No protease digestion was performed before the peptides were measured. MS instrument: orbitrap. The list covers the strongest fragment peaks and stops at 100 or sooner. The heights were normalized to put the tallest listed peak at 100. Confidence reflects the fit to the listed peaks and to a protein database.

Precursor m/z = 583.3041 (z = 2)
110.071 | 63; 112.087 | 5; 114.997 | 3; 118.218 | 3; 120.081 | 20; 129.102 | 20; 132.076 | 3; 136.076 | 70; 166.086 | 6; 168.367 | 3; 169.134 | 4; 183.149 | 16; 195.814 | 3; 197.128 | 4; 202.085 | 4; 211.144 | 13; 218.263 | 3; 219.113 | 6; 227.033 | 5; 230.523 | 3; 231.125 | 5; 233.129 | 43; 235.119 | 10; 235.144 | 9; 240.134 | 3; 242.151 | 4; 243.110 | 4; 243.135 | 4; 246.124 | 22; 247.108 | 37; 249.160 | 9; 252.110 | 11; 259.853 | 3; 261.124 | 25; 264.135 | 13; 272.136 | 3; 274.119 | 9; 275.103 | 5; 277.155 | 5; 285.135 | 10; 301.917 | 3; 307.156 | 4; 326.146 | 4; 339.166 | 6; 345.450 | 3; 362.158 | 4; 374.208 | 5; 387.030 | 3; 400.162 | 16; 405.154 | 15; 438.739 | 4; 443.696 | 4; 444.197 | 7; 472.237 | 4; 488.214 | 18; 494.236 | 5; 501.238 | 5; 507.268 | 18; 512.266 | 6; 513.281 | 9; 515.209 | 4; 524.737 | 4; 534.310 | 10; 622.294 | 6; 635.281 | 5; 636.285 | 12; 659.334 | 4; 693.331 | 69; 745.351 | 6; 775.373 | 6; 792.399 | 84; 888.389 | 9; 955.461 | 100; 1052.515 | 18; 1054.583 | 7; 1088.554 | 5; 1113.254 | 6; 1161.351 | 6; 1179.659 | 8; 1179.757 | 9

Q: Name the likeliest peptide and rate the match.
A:
  LPYVADRQGF | 99%

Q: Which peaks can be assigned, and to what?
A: 112.087 = R-NH3 immonium, 120.081 = F immonium, 136.076 = Y immonium, 166.086 = y1, 183.149 = a2, 211.144 = b2, 233.129 = int. PY-CO, 261.124 = int. PY, 272.136 = int. DR, 374.208 = b3, 507.268 = y4, 622.294 = y5, 659.334 = b6, 693.331 = y6, 775.373 = y7-NH3, 792.399 = y7, 955.461 = y8, 1052.515 = y9

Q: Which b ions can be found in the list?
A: b2, b3 and b6.

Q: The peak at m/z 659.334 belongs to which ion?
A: The ion b6 gives the peak at m/z 659.334; it corresponds to the first 6 residues (LPYVAD), charge 1+.

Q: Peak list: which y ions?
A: y1, y4, y5, y6, y7, y8 and y9.

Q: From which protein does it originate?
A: Ceramide glucosyltransferase (UGCG, Q16739), residues 171 to 180.